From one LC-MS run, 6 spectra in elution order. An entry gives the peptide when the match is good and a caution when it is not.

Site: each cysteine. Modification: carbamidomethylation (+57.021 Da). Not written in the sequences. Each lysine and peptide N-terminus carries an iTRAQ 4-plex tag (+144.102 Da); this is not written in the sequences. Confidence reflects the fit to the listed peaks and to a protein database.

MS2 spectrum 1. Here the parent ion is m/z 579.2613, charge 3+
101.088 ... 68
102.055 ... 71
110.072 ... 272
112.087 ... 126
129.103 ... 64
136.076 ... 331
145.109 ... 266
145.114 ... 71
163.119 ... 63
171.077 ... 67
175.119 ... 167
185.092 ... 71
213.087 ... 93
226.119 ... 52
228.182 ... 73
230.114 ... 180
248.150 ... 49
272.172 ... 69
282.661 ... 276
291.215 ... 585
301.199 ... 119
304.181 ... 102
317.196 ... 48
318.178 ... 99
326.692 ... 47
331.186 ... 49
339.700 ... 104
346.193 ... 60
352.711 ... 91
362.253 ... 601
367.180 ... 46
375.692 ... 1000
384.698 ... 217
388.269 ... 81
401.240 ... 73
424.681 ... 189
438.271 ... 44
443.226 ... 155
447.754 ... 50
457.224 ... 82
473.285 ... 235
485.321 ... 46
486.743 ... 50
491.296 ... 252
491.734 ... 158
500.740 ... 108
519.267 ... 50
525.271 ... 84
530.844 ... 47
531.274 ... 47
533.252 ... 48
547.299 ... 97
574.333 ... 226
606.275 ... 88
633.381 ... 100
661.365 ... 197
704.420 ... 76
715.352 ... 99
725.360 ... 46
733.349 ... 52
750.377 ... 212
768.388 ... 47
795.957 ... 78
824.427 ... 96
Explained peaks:
  291.215 y1 +K
  362.253 y2 +A
  491.296 y3 +E
  725.360 y5 +SM(ox)
  438.271 b2 +HR
  248.150 b3 2+ +G
  424.681 b6 2+ +S(ph)AD
  473.285 y3-H2O
  574.333 y4-CH4SO
  661.365 y5-CH4SO
  824.427 y6-CH4SO
  282.661 b4-H3PO4 2+
  318.178 b5-H3PO4 2+
  750.377 b6-H3PO4
  375.692 b6-H3PO4 2+
  457.224 b7-H3PO4 2+
  500.740 b8-H3PO4 2+
  102.055 Imm-E
  110.072 Imm-H
  112.087 Imm-R-NH3
  136.076 Imm-Y
  145.109 intact tag
Assignment: HRGS(ph)ADYSM(ox)EAK - 99%
Modified residues: phosphorylation on S4 and oxidation on M9 | Formula: C63[13C]6H111N20[15N]2O26PS | Monoisotopic mass: 1734.7640 Da | Precursor mass error: -1.1 ppm | Bonds covered: 7 of 11 | From protein: Transducin-like enhancer protein 3 (Tle3, Q08122) | Neutral mass: 1734.762 Da

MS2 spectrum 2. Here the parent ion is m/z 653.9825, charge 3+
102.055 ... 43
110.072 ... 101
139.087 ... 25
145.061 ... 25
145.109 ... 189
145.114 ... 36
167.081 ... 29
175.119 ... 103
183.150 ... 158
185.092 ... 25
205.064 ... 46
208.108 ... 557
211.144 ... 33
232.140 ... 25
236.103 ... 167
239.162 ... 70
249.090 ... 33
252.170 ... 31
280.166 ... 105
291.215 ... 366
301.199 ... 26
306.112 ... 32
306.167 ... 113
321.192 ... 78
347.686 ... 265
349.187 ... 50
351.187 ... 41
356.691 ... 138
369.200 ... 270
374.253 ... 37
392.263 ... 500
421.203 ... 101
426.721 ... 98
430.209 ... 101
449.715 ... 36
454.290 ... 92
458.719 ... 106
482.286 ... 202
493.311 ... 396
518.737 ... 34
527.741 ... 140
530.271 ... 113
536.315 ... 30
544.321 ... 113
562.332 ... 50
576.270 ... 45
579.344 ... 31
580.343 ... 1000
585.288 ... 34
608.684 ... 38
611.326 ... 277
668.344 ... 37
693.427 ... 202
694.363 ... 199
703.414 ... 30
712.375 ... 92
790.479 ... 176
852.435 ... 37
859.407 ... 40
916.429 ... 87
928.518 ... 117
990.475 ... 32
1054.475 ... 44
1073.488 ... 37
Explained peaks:
  291.215 y1 +K
  392.263 y2 +T
  493.311 y3 +T
  580.343 y4 +S
  693.427 y5 +L
  790.479 y6 +P
  232.140 b1 +S
  369.200 b2 +H
  482.286 b3 +L
  611.326 b4 +E
  306.167 b4 2+
  712.375 b5 +T
  356.691 b5 2+
  859.407 b6 +M(ox)
  430.209 b6 2+
  916.429 b7 +G
  458.719 b7 2+
  374.253 y2-H2O
  562.332 y4-H2O
  351.187 b2-H2O
  694.363 b5-H2O
  347.686 b5-H2O 2+
  421.203 b6-H2O 2+
  852.435 b7-CH4SO
  449.715 b7-H2O 2+
  454.290 a3
  145.061 internal-GS
  183.150 internal-PL-CO
  205.064 internal-M(ox)G
  211.144 internal-PL
  249.090 internal-TM(ox)
  306.112 internal-TM(ox)G
  102.055 Imm-E
  110.072 Imm-H
  145.109 intact tag
Assignment: SHLETM(ox)GSS(ph)PLSTTK - 75%; SHLETM(ox)GS(ph)SPLSTTK - 20%
The fragments leave the site open.
From protein: Serine/threonine-protein kinase 11-interacting protein (Stk11ip, Q3TAA7) | Neutral mass: 1958.926 Da

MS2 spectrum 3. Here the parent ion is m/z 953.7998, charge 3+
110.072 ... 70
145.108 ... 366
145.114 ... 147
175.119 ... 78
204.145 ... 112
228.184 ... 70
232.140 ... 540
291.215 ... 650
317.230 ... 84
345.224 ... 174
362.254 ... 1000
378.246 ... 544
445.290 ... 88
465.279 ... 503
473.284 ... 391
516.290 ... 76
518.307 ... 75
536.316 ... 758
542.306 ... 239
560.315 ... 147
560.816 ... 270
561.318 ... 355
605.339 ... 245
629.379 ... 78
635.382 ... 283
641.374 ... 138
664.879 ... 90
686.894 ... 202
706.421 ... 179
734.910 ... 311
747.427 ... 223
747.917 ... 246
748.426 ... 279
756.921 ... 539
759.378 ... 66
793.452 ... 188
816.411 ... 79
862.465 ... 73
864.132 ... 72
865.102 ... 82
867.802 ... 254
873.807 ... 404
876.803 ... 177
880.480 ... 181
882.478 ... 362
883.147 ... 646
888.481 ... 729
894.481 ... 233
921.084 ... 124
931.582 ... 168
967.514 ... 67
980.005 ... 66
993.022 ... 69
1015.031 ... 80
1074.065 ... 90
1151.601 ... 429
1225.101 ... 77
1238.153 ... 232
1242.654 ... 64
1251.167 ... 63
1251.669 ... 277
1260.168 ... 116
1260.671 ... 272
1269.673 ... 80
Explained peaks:
  291.215 y1 +K
  378.246 y2 +S
  465.279 y3 +S
  536.316 y4 +A
  635.382 y5 +V
  706.421 y6 +A
  793.452 y7 +S
  880.480 y8 +S
  967.514 y9 +S
  1151.601 y11 +PS
  232.140 b1 +S
  345.224 b2 +I
  473.284 b3 +Q
  560.315 b4 +S
  931.582 b6 +VK
  518.307 y4-H2O
  862.465 y8-H2O
  542.306 b4-H2O
  641.374 b5-H2O
  629.379 b9-H3PO4 2+
  686.894 b10-H3PO4 2+
  204.145 a1
  317.230 a2
  445.290 a3
  145.108 intact tag
Assignment: SIQSVKTS(ph)RDAS(ph)PSSSSAVASSK - 65%; SIQSVKT(ph)SRDAS(ph)PSSSSAVASSK - 35%
The fragments leave the site open.
From protein: Periphilin-1 (Pphln1, Q8K2H1) | Neutral mass: 2858.378 Da

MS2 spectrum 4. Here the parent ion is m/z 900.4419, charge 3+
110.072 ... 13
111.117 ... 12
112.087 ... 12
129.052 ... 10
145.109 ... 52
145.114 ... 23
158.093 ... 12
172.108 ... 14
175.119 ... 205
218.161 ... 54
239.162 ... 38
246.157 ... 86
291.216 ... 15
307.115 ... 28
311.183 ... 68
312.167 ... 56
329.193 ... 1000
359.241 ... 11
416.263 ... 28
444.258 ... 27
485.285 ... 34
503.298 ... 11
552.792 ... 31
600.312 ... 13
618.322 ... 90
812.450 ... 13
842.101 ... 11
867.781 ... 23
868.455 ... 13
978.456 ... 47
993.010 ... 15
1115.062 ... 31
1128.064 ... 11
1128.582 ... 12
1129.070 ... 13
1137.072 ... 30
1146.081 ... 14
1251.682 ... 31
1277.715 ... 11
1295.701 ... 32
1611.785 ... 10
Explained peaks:
  175.119 y1 +R
  329.193 y3 +PG
  246.157 b1 +T
  359.241 b2 +L
  416.263 b3 +G
  503.298 b4 +S
  618.322 b5 +D
  978.456 b9
  158.093 y1-NH3
  311.183 y3-H2O
  312.167 y3-NH3
  812.450 y13-H3PO4 2+
  485.285 b4-H2O
  600.312 b5-H2O
  1137.072 b19-H3PO4 2+
  218.161 a1
  867.781 p-H3PO4 3+
  112.087 Imm-R-NH3
  145.109 intact tag
Assignment: TLGSDSTGDTS(ph)EKELLRPDPGR - 55%; TLGSDSTGDT(ph)SEKELLRPDPGR - 30%
The fragments leave the site open.
From protein: Splicing regulator ARVCF (Arvcf, P98203) | Neutral mass: 2698.304 Da

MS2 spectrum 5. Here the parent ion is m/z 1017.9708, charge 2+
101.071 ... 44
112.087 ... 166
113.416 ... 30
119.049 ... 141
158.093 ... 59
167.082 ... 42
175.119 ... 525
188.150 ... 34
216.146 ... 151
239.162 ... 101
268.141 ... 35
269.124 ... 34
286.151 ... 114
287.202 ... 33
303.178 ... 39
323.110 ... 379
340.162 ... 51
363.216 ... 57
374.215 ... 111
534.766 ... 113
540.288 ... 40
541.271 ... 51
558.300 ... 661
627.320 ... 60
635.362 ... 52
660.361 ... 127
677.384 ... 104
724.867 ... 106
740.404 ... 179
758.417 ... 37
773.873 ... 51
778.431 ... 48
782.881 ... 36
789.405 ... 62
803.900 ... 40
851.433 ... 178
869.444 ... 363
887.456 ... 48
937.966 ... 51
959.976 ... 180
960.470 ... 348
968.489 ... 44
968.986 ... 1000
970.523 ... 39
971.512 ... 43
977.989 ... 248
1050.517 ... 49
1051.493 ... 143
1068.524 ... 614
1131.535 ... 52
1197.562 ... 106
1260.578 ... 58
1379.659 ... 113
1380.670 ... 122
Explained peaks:
  175.119 y1 +R
  303.178 y2 +Q
  374.215 y3 +A
  558.300 y5 +PS
  216.146 b1 +A
  363.216 b2 +F
  677.384 b5 +TGR
  1068.524 b8 +EFD
  534.766 b8 2+
  1197.562 b9 +E
  158.093 y1-NH3
  286.151 y2-NH3
  540.288 y5-H2O
  541.271 y5-NH3
  627.320 y6-H3PO4
  740.404 y7-H3PO4
  869.444 y8-H3PO4
  1131.535 y10-H3PO4
  1260.578 y11-H3PO4
  660.361 b5-NH3
  789.405 b6-NH3
  1050.517 b8-H2O
  1051.493 b8-NH3
  188.150 a1
  968.986 p-H3PO4 2+
  101.071 Imm-Q
  112.087 Imm-R-NH3
Assignment: AFTGREFDELS(ph)PSAQR - 99%
Modified residues: phosphorylation on S11 | Formula: C82[13C]3H132N24[15N]O31P | Monoisotopic mass: 2033.9330 Da | Precursor mass error: -2.9 ppm | Bonds covered: 9 of 15 | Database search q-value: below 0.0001 | From protein: Sarcoplasmic/endoplasmic reticulum calcium ATPase 2 (Atp2a2, O55143) | Neutral mass: 2033.927 Da

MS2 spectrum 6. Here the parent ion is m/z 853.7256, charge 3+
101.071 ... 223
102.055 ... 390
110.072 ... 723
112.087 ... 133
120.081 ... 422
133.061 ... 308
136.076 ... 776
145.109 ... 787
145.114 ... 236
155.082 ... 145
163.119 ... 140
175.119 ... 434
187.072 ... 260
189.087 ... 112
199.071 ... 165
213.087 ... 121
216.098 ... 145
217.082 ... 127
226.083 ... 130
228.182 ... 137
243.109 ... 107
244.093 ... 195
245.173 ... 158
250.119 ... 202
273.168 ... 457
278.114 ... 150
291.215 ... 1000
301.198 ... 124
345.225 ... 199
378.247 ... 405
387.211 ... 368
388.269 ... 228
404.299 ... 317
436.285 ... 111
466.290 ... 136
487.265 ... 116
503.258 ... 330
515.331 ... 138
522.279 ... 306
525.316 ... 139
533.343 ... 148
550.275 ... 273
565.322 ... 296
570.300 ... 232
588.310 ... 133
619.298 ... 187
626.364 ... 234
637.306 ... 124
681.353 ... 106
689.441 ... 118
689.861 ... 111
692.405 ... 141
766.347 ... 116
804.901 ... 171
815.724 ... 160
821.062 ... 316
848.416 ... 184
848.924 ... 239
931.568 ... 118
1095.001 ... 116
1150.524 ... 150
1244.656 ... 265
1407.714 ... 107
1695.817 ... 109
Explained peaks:
  291.215 y1 +K
  404.299 y2 +I
  533.343 y3 +E
  689.441 y4 +R
  345.225 y4 2+
  931.568 y6 +LE
  466.290 y6 2+
  273.168 b1 +Q
  387.211 b2 +N
  550.275 b3 +Y
  637.306 b4 +S
  766.347 b5 +E
  515.331 y3-H2O
  565.322 y8-H3PO4 2+
  1244.656 y9-H3PO4
  1407.714 y10-H3PO4
  804.901 y12-H3PO4 2+
  1695.817 y13-H3PO4
  848.416 y13-H3PO4 2+
  1095.001 y17-H3PO4 2+
  619.298 b4-H2O
  245.173 a1
  522.279 a3
  821.062 p-H3PO4 3+
  189.087 internal-SE-CO
  199.071 internal-SE-H2O
  217.082 internal-SE
  250.119 internal-NY-CO
  278.114 internal-NY
  101.071 Imm-Q
  102.055 Imm-E
  112.087 Imm-R-NH3
  136.076 Imm-Y
  145.109 intact tag
  848.924 y13-H3PO4 2+ M+1
Assignment: QNYSESSNYDS(ph)ELEREIK - 98%
Modified residues: phosphorylation on S11 | Formula: C99[13C]6H164N27[15N]2O43P | Monoisotopic mass: 2558.1417 Da | Precursor mass error: +5.2 ppm | Bonds covered: 10 of 17 | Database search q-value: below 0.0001 | From protein: Transcriptional regulator ATRX (Atrx, Q61687) | Neutral mass: 2558.155 Da

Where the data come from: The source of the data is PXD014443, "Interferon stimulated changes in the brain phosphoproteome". Organism of origin: Mus musculus. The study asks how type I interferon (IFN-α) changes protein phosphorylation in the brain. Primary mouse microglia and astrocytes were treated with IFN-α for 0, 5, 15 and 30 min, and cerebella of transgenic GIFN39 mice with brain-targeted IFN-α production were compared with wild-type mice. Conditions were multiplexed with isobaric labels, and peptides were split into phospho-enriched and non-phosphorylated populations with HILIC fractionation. The digestion used trypsin. MS used: Q Exactive.